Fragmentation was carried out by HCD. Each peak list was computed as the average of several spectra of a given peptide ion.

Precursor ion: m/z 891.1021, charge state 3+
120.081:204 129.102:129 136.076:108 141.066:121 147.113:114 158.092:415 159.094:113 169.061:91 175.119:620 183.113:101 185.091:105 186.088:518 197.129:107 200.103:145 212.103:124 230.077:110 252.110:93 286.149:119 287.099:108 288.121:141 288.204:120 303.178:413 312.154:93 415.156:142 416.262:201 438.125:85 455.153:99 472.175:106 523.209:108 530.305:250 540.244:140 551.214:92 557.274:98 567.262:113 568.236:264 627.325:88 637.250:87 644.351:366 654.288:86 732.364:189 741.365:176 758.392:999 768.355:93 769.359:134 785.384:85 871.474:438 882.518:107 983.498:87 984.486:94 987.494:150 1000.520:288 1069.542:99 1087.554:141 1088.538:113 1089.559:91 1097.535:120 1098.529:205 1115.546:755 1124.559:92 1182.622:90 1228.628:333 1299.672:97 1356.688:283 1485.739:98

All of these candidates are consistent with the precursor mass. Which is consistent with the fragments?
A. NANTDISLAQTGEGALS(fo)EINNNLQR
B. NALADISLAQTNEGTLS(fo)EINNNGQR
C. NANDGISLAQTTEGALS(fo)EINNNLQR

Which one? C, NANDGISLAQTTEGALS(fo)EINNNLQR.

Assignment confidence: 99%
Ion assignments: 758.392: y6 | 1115.546: y9 | 175.119: y1 | 186.088: b2 | 871.474: y7 | 158.092: a2 | 303.178: y2 | 644.351: y5 | 1228.628: y10 | 1000.520: y8 | 1356.688: y12 | 568.236: b6-NH3 | 530.305: y4 | 1098.529: y9-NH3 | 416.262: y3 | 741.365: y6-NH3 | 200.103: int AQ | 415.156: b4 | 288.121: int TEG | 1097.535: y9-H2O | 286.149: y2-NH3 | 159.094: a2 iso1 | 230.077: int ND | 287.099: int NDG | 472.175: b5 | 455.153: b5-NH3 | 1485.739: y13 | 1299.672: y11 | 984.486: b10 | 768.355: b8-NH3 | 169.061: b2-NH3 | 627.325: y5-NH3 | 983.498: y8-NH3 | 654.288: b7-H2O | 785.384: b8